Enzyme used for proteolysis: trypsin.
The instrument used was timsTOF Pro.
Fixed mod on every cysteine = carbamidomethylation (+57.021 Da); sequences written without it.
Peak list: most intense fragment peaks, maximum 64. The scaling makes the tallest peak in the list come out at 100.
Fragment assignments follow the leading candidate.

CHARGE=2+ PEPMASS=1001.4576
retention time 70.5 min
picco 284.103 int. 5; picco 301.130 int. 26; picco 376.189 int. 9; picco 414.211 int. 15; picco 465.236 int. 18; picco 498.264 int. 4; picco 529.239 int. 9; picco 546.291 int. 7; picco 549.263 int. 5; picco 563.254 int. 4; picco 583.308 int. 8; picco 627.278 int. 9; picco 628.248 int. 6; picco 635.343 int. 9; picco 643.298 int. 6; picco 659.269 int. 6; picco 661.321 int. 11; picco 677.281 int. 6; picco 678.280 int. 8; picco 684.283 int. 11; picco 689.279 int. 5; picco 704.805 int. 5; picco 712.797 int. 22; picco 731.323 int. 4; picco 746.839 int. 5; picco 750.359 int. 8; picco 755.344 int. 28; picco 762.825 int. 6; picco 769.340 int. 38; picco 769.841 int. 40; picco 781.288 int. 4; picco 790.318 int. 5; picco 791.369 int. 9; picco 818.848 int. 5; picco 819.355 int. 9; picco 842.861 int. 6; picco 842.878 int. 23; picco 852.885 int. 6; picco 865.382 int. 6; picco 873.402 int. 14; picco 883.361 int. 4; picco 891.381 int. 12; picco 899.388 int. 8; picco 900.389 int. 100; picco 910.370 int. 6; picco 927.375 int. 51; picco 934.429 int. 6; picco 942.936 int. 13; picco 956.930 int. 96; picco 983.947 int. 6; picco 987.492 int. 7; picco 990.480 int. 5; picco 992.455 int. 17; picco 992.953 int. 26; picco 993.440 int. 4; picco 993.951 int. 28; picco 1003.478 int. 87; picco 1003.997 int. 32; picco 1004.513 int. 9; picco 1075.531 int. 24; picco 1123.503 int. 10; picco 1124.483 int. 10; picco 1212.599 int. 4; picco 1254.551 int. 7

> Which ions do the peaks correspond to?
| m/z | ion |
|---|---|
| 301.130 | b2 |
| 376.189 | int. IFD |
| 414.211 | b3 |
| 465.236 | y4 |
| 529.239 | b4 |
| 635.343 | y6 |
| 684.283 | b11^2 |
| 689.279 | b5 |
| 712.797 | b12^2 |
| 750.359 | y7 |
| 769.340 | b13^2 |
| 769.841 | b13^2 M+1 |
| 790.318 | b6 |
| 842.878 | b14^2 |
| 891.381 | b15-H2O^2 |
| 899.388 | a7 |
| 900.389 | b15^2 |
| 927.375 | b7 |
| 956.930 | b16^2 |
| 992.455 | prec-H2O^2 |
| 992.953 | prec-NH3^2 |
| 1075.531 | y10 |
| 1123.503 | b9 |
| 1212.599 | y11 |

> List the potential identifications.
YHIDCTHPVEDGIFDLA (0.99)

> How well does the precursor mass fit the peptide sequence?
Using the theoretical m/z of 1001.4542, one obtains an error of +3.4 ppm.

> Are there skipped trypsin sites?
No missed cleavages.

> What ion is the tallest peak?
Ion: b15^2. m/z: 900.389. Corresponds to the first 15 residues (YHIDCTHPVEDGIFD), charge 2+.

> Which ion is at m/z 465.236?
For m/z 465.236, the assignment is y4: the last 4 residues (FDLA), charge 1+.